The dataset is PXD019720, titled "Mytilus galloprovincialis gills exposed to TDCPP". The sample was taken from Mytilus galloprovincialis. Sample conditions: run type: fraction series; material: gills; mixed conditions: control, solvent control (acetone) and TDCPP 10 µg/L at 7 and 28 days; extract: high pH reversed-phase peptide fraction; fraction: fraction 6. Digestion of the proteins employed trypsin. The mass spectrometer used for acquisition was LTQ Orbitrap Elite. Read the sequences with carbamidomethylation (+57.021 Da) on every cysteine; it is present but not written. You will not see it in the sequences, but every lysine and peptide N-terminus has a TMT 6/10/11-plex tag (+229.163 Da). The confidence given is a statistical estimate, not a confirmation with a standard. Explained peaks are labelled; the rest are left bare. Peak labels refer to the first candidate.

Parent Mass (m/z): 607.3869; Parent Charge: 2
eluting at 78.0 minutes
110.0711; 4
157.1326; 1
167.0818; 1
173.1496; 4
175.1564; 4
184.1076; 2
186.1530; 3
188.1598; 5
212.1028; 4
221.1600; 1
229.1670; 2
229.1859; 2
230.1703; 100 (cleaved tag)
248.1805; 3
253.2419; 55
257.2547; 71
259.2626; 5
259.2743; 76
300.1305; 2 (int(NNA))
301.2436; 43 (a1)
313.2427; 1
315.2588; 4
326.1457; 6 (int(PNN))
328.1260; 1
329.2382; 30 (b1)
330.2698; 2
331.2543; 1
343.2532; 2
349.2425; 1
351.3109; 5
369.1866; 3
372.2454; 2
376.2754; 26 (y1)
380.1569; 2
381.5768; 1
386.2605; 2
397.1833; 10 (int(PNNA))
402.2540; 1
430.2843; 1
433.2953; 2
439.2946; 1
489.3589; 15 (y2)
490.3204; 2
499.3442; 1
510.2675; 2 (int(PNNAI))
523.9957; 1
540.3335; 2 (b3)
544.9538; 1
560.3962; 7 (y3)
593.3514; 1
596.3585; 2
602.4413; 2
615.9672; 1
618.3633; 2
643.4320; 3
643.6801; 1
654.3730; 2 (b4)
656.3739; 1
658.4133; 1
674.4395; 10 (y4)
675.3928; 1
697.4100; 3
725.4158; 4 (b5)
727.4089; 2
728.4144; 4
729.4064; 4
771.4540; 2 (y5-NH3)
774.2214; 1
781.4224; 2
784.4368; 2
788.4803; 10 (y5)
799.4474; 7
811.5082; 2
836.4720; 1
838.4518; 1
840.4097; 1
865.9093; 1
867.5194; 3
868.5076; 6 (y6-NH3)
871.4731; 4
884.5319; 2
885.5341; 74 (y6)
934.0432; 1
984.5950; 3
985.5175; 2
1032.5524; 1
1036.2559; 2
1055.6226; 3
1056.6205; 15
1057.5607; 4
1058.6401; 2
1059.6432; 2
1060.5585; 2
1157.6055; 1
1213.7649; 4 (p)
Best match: VPNNAIK [firm]
PTMs: only the fixed ones | Theoretical neutral mass: 1212.7596 Da | Matched intensity: 48% | Backbone bonds with an ion: 6 of 6 | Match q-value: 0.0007 | Taxon: Mytilus galloprovincialis